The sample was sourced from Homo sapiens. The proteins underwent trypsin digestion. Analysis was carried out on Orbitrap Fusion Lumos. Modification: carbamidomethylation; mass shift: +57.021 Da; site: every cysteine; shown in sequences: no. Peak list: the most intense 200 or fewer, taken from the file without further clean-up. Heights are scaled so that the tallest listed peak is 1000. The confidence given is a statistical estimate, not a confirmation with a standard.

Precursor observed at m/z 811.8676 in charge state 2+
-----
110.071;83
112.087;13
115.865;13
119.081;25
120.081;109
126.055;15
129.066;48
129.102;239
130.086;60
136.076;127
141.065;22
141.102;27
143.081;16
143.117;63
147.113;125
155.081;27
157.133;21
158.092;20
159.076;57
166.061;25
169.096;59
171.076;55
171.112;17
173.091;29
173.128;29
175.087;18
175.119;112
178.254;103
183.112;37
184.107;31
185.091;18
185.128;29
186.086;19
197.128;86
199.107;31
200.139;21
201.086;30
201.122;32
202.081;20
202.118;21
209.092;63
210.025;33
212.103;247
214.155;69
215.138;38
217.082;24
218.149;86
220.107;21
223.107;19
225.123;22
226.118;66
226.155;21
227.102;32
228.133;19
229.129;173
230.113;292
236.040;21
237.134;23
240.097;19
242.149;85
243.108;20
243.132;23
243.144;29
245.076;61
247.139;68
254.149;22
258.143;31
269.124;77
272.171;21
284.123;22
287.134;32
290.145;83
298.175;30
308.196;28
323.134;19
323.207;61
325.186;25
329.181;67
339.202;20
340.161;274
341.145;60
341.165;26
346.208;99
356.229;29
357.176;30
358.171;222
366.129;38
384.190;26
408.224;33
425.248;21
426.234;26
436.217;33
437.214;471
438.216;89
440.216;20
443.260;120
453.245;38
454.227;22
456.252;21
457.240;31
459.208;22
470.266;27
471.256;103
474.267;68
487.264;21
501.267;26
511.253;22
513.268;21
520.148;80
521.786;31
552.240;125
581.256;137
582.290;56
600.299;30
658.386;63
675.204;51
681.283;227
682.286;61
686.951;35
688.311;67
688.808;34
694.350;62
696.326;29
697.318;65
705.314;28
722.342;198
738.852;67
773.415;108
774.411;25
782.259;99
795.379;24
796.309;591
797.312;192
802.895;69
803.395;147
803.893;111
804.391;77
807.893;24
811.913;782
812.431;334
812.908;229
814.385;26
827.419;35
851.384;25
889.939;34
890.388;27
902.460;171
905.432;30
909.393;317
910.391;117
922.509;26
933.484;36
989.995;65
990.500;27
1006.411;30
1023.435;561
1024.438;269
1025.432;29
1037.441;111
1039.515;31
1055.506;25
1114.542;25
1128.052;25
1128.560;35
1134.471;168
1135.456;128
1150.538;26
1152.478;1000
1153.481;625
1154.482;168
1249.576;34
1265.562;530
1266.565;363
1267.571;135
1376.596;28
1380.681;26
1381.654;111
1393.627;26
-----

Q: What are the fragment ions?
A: 1152.48 y9+ | 1153.48 y9+ isotope | 796.31 y6+ | 1023.44 y8+ | 1265.56 y10+ | 437.21 y3+ | 1266.57 y10+ isotope | 909.39 y7+ | 230.11 b3+ | 340.16 b4-H2O+ | 1024.44 y8+ isotope | 212.10 b3-H2O+ | 681.28 y5+ | 358.17 b4+ | 797.31 y6+ isotope | 1154.48 y9+ 2nd isotope | 1134.47 y9-H2O+ | 1267.57 y10+ 2nd isotope | 1135.46 y9-NH3+ | 552.24 y4+ | 443.26 a5+ | 910.39 y7+ isotope | 120.08 immonium F | 471.26 b5+ | 438.22 y3+ isotope | 242.15 QI internal | 290.15 y2+ | 269.12 GTQ-H2O internal | 214.16 QI-CO internal | 688.31 y11-H2O++ | 697.32 y11++ | 245.08 DE internal | 682.29 y5+ isotope | 341.15 b4-NH3+ | 159.08 GT internal | 582.29 b6-H2O+ | 129.07 b2+ | 215.14 IE-CO internal | 453.25 b5-H2O+ | 827.42 b8+ | 688.81 y11-H2O++ isotope | 287.13 GTQ internal | 600.30 b6+ | 1006.41 y8-NH3+ | 357.18 IEN internal | 696.33 b7-H2O+ | 1376.60 y11-NH3+ | 1393.63 y11+ | 341.17 b4-H2O+ isotope | 217.08 DE-CO internal | 243.13 IE internal | 141.07 GT-H2O internal | 454.23 b5-NH3+ | 225.12 IE-H2O internal | 200.14 NI-CO internal | 202.12 a3+ | 228.13 NI internal | 112.09 immonium R-NH3

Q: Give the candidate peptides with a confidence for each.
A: AGTQIENIDEDFRD
Estimated probability: 0.99
Next best: nothing close

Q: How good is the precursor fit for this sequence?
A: Taking 811.8683 as the calculated m/z, the error equals -0.8 ppm.